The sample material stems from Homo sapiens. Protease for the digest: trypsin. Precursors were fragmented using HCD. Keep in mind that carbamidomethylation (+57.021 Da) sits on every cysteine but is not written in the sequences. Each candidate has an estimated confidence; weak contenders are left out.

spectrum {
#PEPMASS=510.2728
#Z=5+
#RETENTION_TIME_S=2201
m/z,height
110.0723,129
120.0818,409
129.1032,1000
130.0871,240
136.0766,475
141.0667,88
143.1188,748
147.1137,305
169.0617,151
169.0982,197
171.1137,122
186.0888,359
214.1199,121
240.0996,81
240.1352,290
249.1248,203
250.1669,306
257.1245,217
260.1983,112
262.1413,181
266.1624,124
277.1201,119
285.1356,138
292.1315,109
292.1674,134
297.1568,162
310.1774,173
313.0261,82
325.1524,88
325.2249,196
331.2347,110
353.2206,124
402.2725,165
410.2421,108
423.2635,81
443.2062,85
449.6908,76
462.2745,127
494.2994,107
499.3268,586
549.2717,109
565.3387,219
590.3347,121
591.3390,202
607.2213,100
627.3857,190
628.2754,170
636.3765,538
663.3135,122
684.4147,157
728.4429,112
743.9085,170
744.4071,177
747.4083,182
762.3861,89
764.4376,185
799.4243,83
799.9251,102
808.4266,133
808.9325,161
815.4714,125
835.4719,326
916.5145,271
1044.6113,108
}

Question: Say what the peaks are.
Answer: 147.1137 y1; 260.1983 y2; 331.2347 y3; 402.2725 y4; 499.3268 y5; 250.1669 y5^2; 627.3857 y7; 815.4714 y9; 916.5145 y10; 1044.6113 y11; 591.3390 y12^2; 743.9085 y15^2; 808.4266 y16^2; 171.1137 b2; 462.2745 b4; 590.3347 b5; 129.1032 y1-H2O; 130.0871 y1-NH3; 799.4243 y16-H2O^2; 143.1188 a2; 169.0982 int. AP; 214.1199 int. GGV; 240.1352 int. APA; 266.1624 int. HK; 285.1356 int. FH; 292.1315 int. YQ; 292.1674 int. KY; 297.1568 int. GAPA; 353.2206 int. PAAI; 443.2062 int. SAFH; 549.2717 int. KYQE; 110.0723 Imm-H; 120.0818 Imm-F; 136.0766 Imm-Y; 744.4071 y15^2+i; 799.9251 y16-H2O^2+i; 808.9325 y16^2+i

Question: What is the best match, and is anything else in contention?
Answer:
* GLKYQEGGVESAFHKTSTGAPAAIK (0.99)

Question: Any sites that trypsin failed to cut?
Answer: 2, located after K3 and K15.